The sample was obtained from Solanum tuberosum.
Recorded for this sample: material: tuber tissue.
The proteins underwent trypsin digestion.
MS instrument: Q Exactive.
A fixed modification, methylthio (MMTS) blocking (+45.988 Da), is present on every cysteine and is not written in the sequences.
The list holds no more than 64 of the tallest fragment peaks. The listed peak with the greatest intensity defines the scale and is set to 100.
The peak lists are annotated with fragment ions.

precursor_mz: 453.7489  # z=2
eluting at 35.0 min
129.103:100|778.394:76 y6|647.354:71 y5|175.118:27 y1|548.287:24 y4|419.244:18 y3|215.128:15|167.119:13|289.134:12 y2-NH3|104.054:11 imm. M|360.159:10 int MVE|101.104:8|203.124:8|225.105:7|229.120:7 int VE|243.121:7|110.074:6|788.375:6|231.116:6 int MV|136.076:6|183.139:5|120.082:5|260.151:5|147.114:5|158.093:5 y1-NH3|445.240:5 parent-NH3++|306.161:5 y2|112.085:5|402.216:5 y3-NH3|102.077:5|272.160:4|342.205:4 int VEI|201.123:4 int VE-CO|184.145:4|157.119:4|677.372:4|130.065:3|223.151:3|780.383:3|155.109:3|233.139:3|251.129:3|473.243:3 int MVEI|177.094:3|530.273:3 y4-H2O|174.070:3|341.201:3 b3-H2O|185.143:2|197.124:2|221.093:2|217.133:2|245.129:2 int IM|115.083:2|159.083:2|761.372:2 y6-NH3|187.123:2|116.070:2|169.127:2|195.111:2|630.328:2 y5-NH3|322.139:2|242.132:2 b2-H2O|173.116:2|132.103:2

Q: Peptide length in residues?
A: 7 amino acid residues.

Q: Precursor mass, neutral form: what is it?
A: Evaluating 2 × (m/z − 1.00728) gives 905.483 Da.

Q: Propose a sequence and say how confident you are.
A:
- KMVEIMR | 99%

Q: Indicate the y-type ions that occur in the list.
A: y1, y2, y3, y4, y5 and y6.